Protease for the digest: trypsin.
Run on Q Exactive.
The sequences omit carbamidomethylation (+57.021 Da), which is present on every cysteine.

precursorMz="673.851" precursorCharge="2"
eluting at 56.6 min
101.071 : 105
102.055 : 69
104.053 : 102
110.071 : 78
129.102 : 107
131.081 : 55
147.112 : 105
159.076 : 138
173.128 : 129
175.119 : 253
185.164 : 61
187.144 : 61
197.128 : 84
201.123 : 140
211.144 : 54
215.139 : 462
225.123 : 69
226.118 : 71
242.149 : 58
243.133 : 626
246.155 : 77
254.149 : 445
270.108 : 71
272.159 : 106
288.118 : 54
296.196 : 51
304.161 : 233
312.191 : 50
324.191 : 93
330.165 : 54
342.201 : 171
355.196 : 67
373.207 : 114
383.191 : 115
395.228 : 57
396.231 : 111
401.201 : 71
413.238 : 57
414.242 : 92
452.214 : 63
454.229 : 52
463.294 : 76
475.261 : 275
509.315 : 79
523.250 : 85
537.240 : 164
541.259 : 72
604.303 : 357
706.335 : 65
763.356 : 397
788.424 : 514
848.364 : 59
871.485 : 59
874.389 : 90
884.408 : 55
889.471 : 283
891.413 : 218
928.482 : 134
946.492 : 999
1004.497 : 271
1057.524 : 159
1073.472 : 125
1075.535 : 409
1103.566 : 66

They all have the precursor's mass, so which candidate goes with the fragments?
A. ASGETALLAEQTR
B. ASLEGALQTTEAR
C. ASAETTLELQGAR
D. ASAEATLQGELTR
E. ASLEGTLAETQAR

(E)
b and y ions matched to peaks: 3 for A, 8 for B, 3 for C, 2 for D and 11 for E.

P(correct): 0.99
Labelled peaks: Imm-Q = 101.071, Imm-E = 102.055, a2 = 131.081, b2 = 159.076, internal-SL-CO = 173.128, y1 = 175.119, internal-TL-CO = 187.144, internal-TL-H2O = 197.128, internal-SL = 201.123, internal-TL = 215.139, internal-LE-H2O = 225.123, internal-LE = 243.133, y2 = 246.155, b3-H2O = 254.149, internal-EGT-H2O = 270.108, b3 = 272.159, internal-EGT = 288.118, internal-SLE = 330.165, a4 = 373.207, b4-H2O = 383.191, b4 = 401.201, y4 = 475.261, b6-H2O = 541.259, y5 = 604.303, y7 = 788.424, y8 = 889.471, y9-H2O = 928.482, y9 = 946.492, y10-H2O = 1057.524, y10 = 1075.535